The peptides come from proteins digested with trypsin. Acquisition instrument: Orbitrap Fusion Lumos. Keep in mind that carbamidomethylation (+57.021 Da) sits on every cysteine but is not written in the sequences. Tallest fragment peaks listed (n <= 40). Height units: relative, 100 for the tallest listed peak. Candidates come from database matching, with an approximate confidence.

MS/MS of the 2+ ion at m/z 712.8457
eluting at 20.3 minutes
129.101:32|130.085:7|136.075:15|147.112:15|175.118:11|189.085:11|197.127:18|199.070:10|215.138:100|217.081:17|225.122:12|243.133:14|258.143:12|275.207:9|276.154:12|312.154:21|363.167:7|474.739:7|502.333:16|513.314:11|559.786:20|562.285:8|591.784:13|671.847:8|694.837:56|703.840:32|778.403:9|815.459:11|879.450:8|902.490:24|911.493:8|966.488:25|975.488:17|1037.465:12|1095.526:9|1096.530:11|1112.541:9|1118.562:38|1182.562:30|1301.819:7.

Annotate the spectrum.
147.112 is y1; 275.207 is y2; 502.333 is y4; 778.403 is y6; 879.450 is y7; 966.488 is y8; 1095.526 is y9; 1182.562 is y10; 591.784 is y10²⁺; 243.133 is b2; 129.101 is y1-H2O; 130.085 is y1-NH3; 815.459 is y7-CH4SO; 902.490 is y8-CH4SO; 474.739 is y8-H2O²⁺; 1118.562 is y10-CH4SO; 559.786 is y10-CH4SO²⁺; 225.122 is b2-H2O; 312.154 is b3-H2O; 215.138 is a2; 703.840 is precursor-H2O²⁺; 189.085 is internal ST; 199.070 is internal SE-H2O; 217.081 is internal SE; 1096.530 is y9 M+1

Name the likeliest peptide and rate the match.
- EISESTM(ox)ENLKK (confident)

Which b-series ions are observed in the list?
b2.

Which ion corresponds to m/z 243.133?
Peak m/z 243.133 -> b2: the first 2 residues (EI), charge 1+.